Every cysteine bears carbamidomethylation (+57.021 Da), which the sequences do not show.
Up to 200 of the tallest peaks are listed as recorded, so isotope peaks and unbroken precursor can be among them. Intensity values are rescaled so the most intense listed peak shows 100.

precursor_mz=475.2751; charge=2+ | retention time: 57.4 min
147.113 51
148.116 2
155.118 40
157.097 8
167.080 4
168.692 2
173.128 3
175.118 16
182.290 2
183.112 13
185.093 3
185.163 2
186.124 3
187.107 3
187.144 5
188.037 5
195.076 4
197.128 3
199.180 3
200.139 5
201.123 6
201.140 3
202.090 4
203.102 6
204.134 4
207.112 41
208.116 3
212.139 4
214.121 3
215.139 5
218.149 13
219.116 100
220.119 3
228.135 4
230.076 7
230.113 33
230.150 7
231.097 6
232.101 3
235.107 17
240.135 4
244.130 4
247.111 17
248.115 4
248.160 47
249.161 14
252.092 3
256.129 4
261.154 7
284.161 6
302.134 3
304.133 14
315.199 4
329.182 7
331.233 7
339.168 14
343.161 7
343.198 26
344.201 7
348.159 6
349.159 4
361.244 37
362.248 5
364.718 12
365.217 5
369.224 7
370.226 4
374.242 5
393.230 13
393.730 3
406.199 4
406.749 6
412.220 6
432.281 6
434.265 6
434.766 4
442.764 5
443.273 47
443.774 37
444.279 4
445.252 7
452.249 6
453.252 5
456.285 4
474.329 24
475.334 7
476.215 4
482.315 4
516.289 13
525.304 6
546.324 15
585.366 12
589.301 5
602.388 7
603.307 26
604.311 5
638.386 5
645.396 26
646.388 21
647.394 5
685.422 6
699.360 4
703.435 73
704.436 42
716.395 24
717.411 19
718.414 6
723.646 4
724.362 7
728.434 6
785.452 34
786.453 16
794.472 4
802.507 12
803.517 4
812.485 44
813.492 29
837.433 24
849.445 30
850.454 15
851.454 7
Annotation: 147.113 -> y(1) | 248.160 -> y(2) | 361.244 -> y(3) | 602.388 -> y(5) | 703.435 -> y(6) | 802.507 -> y(7) | 247.111 -> b(2) | 348.159 -> b(3) | 589.301 -> b(5) | 230.150 -> y(2)-H2O | 585.366 -> y(5)-NH3 | 685.422 -> y(6)-H2O | 183.112 -> b(2)-CH4SO | 284.161 -> b(3)-CH4SO | 412.220 -> b(4)-CH4SO | 525.304 -> b(5)-CH4SO | 638.386 -> b(6)-CH4SO | 219.116 -> a(2) | 443.273 -> precursor-CH4SO++ | 329.182 -> int. VTQ | 343.198 -> int. TQI | 456.285 -> int. TQIL | 148.116 -> y(1) M+1 | 220.119 -> a(2) M+1 | 248.115 -> b(2) M+1 | 249.161 -> y(2) M+1 | 344.201 -> int. TQI M+1 | 362.248 -> y(3) M+1 | 443.774 -> precursor-CH4SO++ M+1 | 444.279 -> precursor-CH4SO++ M+2 | 704.436 -> y(6) M+1 | 803.517 -> y(7) M+1
Leading candidate: M(+15.99)VTQILTK, confident
Modifications: oxidation on M1 | Backbone bonds with an ion: 6 of 7 | From protein: Protein translocase subunit SecA (secA, Q6MR29) | Location: 1-8 | Organism: Bdellovibrio bacteriovorus | Precursor neutral mass: 948.536 Da | Order taken from the database: Q4-I5

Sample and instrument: Peptides were produced with trypsin as the protease. Ions fragmented via HCD.